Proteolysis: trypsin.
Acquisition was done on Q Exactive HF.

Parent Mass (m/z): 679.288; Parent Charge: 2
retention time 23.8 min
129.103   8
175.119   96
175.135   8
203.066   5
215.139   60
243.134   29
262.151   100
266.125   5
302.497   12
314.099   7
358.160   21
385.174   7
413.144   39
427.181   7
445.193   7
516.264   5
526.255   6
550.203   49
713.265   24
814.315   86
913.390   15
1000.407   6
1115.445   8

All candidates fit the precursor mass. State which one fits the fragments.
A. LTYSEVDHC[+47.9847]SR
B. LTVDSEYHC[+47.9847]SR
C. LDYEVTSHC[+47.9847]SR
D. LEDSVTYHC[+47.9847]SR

D - LEDSVTYHC[+47.9847]SR.

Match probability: 0.90
Ions assigned: {"y2": 262.15, "y1": 175.12, "y6": 814.32, "a2": 215.14, "y4": 550.20, "y3": 413.14, "b2": 243.13, "y5": 713.27, "b3": 358.16, "y7": 913.39, "y9": 1115.45, "b4": 445.19, "b4-H2O": 427.18, "y8": 1000.41, "b5-H2O": 526.26, "DS internal": 203.07}